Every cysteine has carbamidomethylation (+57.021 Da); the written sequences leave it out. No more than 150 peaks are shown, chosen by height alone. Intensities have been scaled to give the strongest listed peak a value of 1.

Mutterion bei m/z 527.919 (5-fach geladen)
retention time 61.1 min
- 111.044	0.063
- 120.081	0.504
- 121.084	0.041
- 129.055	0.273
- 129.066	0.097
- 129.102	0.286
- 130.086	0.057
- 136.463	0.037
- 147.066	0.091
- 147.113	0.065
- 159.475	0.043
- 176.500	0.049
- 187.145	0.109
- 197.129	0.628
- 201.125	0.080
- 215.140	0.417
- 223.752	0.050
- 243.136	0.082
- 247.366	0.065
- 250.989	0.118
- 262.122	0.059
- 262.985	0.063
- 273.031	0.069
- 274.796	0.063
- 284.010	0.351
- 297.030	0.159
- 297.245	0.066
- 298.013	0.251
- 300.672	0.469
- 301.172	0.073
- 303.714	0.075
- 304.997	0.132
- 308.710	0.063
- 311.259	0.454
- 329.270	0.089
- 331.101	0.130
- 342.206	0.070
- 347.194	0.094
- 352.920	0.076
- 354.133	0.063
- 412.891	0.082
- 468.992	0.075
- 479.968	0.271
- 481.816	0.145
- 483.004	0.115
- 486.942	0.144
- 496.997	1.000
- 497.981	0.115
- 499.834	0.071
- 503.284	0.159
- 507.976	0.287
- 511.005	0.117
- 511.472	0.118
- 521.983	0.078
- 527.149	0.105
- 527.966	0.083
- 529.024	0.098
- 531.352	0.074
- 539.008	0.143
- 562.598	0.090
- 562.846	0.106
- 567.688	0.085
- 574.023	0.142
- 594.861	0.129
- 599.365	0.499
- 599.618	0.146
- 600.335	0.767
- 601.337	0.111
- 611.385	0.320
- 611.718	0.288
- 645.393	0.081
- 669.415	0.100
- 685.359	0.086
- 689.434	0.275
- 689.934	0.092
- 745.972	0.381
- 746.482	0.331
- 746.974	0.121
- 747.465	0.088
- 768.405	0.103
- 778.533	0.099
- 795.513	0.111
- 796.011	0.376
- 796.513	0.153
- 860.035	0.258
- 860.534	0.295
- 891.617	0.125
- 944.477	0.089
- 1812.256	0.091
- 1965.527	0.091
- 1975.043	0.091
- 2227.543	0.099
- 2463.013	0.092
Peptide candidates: {"EIFNKATLEVILRPKIGLPGVAEK": 0.90}
Mods: none | Backbone bonds with an ion: 10 of 23 | Protein: Exosome complex component RRP46 (EXOSC5, Q9NQT4) | Location: 69-92 | Precursor neutral mass: 2634.559 Da
Peak assignments:
ion	m/z
y1+	147.11
y3+	347.19
y5+	503.28
y6+	600.34
y6++	300.67
y13++	689.43
y14++	745.97
y15++	795.51
y16++	860.04
y17+++	611.39
b2+	243.14
y1-H2O+	129.10
y1-NH3+	130.09
a2+	215.14
internal-LEV	342.21
immonium F	120.08
immonium F iso1	121.08
y6++ iso1	301.17
y6+ iso1	601.34
y17+++ iso1	611.72
y13++ iso1	689.93
y16++ iso1	860.53

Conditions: Sample from Homo sapiens. The digestion used trypsin. Ions fragmented via HCD.